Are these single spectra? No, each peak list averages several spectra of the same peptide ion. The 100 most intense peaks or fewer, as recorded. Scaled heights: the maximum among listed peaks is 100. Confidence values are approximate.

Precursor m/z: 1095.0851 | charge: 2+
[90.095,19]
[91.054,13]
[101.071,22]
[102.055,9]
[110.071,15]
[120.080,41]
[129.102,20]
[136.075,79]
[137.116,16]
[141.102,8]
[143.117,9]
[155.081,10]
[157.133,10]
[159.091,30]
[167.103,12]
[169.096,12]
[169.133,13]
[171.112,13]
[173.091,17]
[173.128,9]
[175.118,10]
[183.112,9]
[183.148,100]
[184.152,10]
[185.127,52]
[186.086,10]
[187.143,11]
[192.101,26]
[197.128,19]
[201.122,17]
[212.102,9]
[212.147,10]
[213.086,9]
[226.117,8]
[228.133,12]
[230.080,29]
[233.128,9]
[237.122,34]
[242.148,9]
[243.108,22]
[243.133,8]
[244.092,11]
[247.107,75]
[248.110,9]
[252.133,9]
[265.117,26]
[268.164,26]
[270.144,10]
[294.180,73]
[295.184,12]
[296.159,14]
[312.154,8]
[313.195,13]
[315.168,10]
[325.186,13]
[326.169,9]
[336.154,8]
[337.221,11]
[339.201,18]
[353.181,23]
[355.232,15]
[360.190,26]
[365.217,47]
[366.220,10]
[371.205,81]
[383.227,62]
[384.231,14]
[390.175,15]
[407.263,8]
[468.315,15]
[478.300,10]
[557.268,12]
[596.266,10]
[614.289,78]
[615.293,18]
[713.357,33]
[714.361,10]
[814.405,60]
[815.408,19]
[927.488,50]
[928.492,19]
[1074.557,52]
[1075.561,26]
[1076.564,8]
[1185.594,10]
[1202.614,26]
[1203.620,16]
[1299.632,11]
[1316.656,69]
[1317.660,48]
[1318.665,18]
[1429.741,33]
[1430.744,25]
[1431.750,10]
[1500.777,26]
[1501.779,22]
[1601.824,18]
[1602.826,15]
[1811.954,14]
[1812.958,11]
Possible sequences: {"YTLPLTAINQFLTVGGEWR[Label:13C(6)15N(4)]": "99%"}
Formula: C96[13C]6H155N21[15N]4O28
Theoretical neutral mass: 2188.1556 Da
Protein match: Colicin I receptor (cirA, P17315)
Position in protein: 321-339
Protein's organism: Escherichia coli
Annotation: 101.071 Imm-Q, 102.055 Imm-E, 120.080 Imm-F, 136.075 Imm-Y, 155.081 TA-H2O internal, 159.091 Imm-W, 173.091 TA internal, 173.128 TV-CO internal, 183.112 TV-H2O internal, 185.127 y1, 201.122 TV internal, 228.133 IN internal, 237.122 a2, 243.108 NQ internal, 244.092 GGE internal, 247.107 b2-H2O, 248.110 b2-H2O iso1, 265.117 b2, 315.168 TVGG internal, 360.190 b3-H2O, 371.205 y2, 383.227 PLTA internal, 384.231 PLTA internal iso1, 390.175 NQF internal, 557.268 y4, 614.289 y5, 615.293 y5 iso1, 713.357 y6, 714.361 y6 iso1, 814.405 y7, 815.408 y7 iso1, 927.488 y8, 928.492 y8 iso1, 1074.557 y9, 1075.561 y9 iso1, 1076.564 y9 iso2, 1185.594 y10-NH3, 1202.614 y10, 1203.620 y10 iso1, 1299.632 y11-NH3, 1316.656 y11, 1317.660 y11 iso1, 1318.665 y11 iso2, 1429.741 y12, 1430.744 y12 iso1, 1431.750 y12 iso2, 1500.777 y13, 1501.779 y13 iso1, 1601.824 y14, 1602.826 y14 iso1, 1811.954 y16, 1812.958 y16 iso1

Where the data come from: Origin (species): Escherichia coli. Fragmented using HCD.